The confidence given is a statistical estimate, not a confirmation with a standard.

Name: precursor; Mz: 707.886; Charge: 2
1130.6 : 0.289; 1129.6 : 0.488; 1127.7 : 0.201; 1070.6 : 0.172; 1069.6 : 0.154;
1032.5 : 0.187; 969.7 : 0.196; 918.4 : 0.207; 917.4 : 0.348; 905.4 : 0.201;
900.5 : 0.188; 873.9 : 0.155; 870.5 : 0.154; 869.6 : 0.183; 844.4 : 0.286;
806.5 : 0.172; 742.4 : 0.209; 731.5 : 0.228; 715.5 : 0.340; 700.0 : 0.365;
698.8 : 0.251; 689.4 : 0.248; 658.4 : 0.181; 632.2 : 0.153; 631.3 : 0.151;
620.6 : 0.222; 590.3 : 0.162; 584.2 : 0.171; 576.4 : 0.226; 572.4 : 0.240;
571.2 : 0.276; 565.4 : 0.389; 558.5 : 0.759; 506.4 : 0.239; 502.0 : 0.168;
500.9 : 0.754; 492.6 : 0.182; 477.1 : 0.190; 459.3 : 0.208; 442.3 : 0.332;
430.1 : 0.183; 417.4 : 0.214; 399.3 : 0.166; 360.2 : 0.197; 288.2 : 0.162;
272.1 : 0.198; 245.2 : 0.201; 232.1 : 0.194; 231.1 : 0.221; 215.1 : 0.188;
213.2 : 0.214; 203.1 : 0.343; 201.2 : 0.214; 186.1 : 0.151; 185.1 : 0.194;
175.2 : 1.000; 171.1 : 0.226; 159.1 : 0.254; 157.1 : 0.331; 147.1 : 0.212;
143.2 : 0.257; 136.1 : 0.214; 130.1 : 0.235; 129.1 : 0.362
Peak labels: y1 (175.2), y2 (288.2), y6 (715.5), y7 (844.4), y8^2 (500.9), y9^2 (558.5), b2 (171.1), b5 (571.2), b8 (900.5), b10 (1127.7), y1-H2O (157.1), a2 (143.2), a3 (272.1), precursor-H2O^2 (698.8)
Candidates:
#1 GLEDRESLQVLR	99%
Modifications: none
Calculated monoisotopic mass: 1413.7576 Da
Share of listed intensity explained: 32%
Cleavages seen: 8 of 11
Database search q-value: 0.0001
From protein: nitric oxide dioxygenase (MSMEI_0702, I7FWV3)
Protein positions: 2-13
Organism: Mycolicibacterium smegmatis
Order not fixed by the main ion series: G1-L2, S7-L8, Q9-V10

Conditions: The sample was taken from Mycolicibacterium smegmatis. Conditions of this sample: material: whole cells; medium: Middlebrook 7H9; time: mid-exponential phase (OD600 0.8); genotype: wild type. Proteins were digested with trypsin. The instrument was Orbitrap Fusion. Fragment tolerance: 0.5 m/z.